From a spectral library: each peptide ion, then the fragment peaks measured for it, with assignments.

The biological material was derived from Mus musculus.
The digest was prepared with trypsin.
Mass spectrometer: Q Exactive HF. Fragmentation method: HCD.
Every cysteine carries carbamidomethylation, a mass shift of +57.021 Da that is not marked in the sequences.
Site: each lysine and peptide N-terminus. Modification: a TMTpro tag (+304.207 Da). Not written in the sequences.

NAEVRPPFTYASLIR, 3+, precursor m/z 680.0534
- moz 120.08; y 287; id immonium F
- moz 136.06; y 68
- moz 136.08; y 193; id immonium Y
- moz 156.11; y 157
- moz 157.11; y 98; id y1-H2O
- moz 158.09; y 196; id y1-NH3
- moz 169.13; y 77
- moz 171.08; y 46
- moz 173.13; y 46; id int SL-CO
- moz 175.12; y 999; id y1
- moz 183.15; y 56
- moz 184.07; y 67
- moz 197.13; y 165
- moz 199.18; y 63
- moz 201.09; y 52; id int AE
- moz 201.12; y 72; id int SL
- moz 212.14; y 54
- moz 217.13; y 63
- moz 230.17; y 245
- moz 232.18; y 51
- moz 233.18; y 131
- moz 239.15; y 301
- moz 248.19; y 73
- moz 254.15; y 48
- moz 255.15; y 160
- moz 256.18; y 103; id int VR
- moz 271.18; y 131; id y2-NH3
- moz 272.17; y 132
- moz 274.69; y 79
- moz 288.20; y 58; id y2
- moz 296.20; y 380
- moz 301.47; y 45
- moz 305.21; y 311; id tag ion
- moz 322.24; y 60
- moz 323.23; y 456
- moz 378.74; y 60
- moz 381.21; y 88
- moz 381.29; y 86
- moz 388.29; y 156
- moz 392.74; y 75
- moz 404.28; y 64
- moz 409.28; y 98
- moz 418.30; y 77
- moz 419.26; y 229; id b1
- moz 425.22; y 60
- moz 425.24; y 58
- moz 434.26; y 55
- moz 437.76; y 131; id b5++
- moz 442.27; y 56
- moz 449.76; y 132
- moz 451.32; y 508
- moz 457.21; y 74
- moz 461.31; y 70
- moz 488.32; y 51; id y4
- moz 490.29; y 191; id b2
- moz 525.29; y 46; id y9-H2O++
- moz 538.35; y 49
- moz 548.37; y 167
- moz 559.36; y 113; id y5
- moz 582.83; y 188; id y10++
- moz 591.34; y 79; id a3
- moz 619.34; y 494; id b3
- moz 619.38; y 86
- moz 647.41; y 117
- moz 652.36; y 81; id y11-NH3++
- moz 658.87; y 137; id b9++
- moz 661.38; y 57
- moz 677.33; y 63; id int PPFTYA
- moz 710.41; y 314; id y12++
- moz 710.91; y 340; id y12++ iso1
- moz 713.37; y 50
- moz 714.37; y 80
- moz 718.41; y 76; id b4
- moz 719.39; y 55
- moz 722.42; y 82; id y6
- moz 735.43; y 51
- moz 740.40; y 122; id b10++
- moz 776.42; y 128
- moz 805.44; y 73
- moz 810.43; y 93; id b12-H2O++
- moz 810.93; y 107; id b12-H2O++ iso1
- moz 819.43; y 195; id b12++
- moz 823.47; y 131; id y7
- moz 857.48; y 82; id b5-NH3
- moz 862.48; y 60
- moz 877.45; y 66
- moz 930.50; y 71
- moz 931.00; y 106
- moz 939.01; y 171
- moz 939.51; y 421
- moz 940.01; y 537
- moz 970.54; y 79; id y8
- moz 1067.59; y 172; id y9
- moz 1120.61; y 70
- moz 1146.63; y 60; id y10-H2O
- moz 1147.62; y 104; id y10-NH3
- moz 1164.64; y 804; id y10
- moz 1304.72; y 52
- moz 1675.90; y 52
- moz 1676.90; y 59
Estimated confidence: high, 99%

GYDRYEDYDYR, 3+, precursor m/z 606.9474
- moz 136.06; y 44
- moz 136.08; y 256; id immonium Y
- moz 140.08; y 15
- moz 152.06; y 11
- moz 157.11; y 25; id y1-H2O
- moz 158.09; y 108; id y1-NH3
- moz 175.12; y 221; id y1
- moz 193.10; y 10
- moz 195.11; y 11
- moz 206.09; y 106
- moz 230.17; y 37
- moz 233.18; y 13
- moz 251.10; y 37; id int YD-CO
- moz 255.11; y 15
- moz 261.12; y 10
- moz 275.15; y 12
- moz 276.13; y 11
- moz 278.15; y 27
- moz 279.10; y 23; id int YD
- moz 279.13; y 17
- moz 303.15; y 38
- moz 304.13; y 17
- moz 305.21; y 42; id tag ion
- moz 312.05; y 15
- moz 320.17; y 19; id y2-H2O
- moz 321.16; y 128; id y2-NH3
- moz 321.21; y 10
- moz 323.22; y 67
- moz 330.06; y 13
- moz 338.18; y 999; id y2
- moz 362.24; y 37; id b1
- moz 381.21; y 12
- moz 388.29; y 13
- moz 398.72; y 10; id b4++
- moz 418.17; y 15
- moz 425.24; y 16
- moz 433.27; y 42
- moz 451.32; y 13
- moz 457.21; y 14
- moz 497.30; y 10; id a2
- moz 504.35; y 13
- moz 525.30; y 21; id b2
- moz 532.34; y 40
- moz 538.35; y 11
- moz 544.77; y 11; id b6++
- moz 547.21; y 24
- moz 564.24; y 49; id int DRYE
- moz 602.28; y 56; id b7++
- moz 616.27; y 46; id y4
- moz 640.33; y 34; id b3
- moz 657.35; y 10
- moz 669.40; y 19
- moz 731.30; y 20; id y5
- moz 741.33; y 40; id b9++
- moz 770.35; y 12
- moz 779.40; y 30; id b4-NH3
- moz 825.30; y 14
- moz 842.33; y 52; id y6-H2O
- moz 860.34; y 17; id y6
- moz 1023.41; y 22; id y7
- moz 1031.42; y 11
- moz 1042.43; y 15
- moz 1043.43; y 19
- moz 1046.43; y 13
- moz 1047.44; y 14
- moz 1048.44; y 33
- moz 1254.55; y 11
- moz 1320.52; y 25
- moz 1321.52; y 43
- moz 1323.52; y 18
- moz 1324.52; y 28
- moz 1325.53; y 29
- moz 1326.53; y 49
Estimated confidence: high, 99%